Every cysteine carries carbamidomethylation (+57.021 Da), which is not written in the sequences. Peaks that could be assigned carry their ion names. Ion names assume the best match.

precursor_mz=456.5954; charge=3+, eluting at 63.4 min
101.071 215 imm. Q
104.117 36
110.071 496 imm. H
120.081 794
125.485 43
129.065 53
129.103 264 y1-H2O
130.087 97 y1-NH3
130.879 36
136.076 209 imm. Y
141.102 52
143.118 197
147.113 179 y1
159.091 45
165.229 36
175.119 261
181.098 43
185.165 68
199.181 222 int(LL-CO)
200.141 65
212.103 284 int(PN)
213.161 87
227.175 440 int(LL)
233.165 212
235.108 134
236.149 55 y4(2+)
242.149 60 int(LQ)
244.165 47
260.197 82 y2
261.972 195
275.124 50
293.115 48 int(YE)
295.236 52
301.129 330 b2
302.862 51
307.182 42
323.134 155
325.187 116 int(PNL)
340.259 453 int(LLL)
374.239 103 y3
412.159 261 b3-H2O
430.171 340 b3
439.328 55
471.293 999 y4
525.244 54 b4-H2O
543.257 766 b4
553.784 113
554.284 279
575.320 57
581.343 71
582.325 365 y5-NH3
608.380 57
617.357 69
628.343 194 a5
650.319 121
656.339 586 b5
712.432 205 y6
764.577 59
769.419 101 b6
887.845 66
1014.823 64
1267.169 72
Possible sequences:
1) HYELLLQPNLK, 99%
Modified residues: none | Elemental formula: C64H102N16O17 | Calculated mass: 1366.7609 Da | Precursor error: +2.5 ppm | Share of listed intensity explained: 66% | Observed mass: 1366.764 Da | Residues whose order the peaks leave open: H1-Y2

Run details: Sample organism: Drosophila melanogaster. Sample conditions: strain: w1118; material: sperm from seminal vesicles; time: 7 days old; medium: cornmeal medium. The sample was digested using trypsin. The instrument was Q Exactive.